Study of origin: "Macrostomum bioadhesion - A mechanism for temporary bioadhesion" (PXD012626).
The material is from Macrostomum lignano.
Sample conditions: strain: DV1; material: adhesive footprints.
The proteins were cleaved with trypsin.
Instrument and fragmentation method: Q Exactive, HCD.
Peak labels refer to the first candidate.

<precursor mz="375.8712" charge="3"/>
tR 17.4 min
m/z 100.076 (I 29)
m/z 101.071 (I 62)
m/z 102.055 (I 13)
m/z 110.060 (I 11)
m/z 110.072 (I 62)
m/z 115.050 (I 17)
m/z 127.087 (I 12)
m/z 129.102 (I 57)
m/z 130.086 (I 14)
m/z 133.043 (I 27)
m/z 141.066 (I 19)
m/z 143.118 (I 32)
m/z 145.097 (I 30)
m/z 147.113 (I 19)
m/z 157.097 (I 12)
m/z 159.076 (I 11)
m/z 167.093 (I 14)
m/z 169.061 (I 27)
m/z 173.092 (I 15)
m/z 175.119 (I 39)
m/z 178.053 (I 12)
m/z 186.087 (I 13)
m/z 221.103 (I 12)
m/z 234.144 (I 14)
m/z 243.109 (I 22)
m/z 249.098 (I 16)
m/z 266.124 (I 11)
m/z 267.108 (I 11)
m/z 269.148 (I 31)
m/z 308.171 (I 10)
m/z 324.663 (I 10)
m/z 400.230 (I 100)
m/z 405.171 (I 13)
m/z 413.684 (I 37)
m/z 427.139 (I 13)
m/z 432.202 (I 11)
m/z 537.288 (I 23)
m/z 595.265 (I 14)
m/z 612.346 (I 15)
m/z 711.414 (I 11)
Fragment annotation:
  101.071 immonium Q
  110.072 immonium H
  129.102 y1-H2O
  145.097 a2
  147.113 y1
  173.092 b2
  612.346 y5
  130.086 y1-NH3
  234.144 y2
  711.414 y6
ID: ATGGQVAH(cam)LSK (favoured, 70%)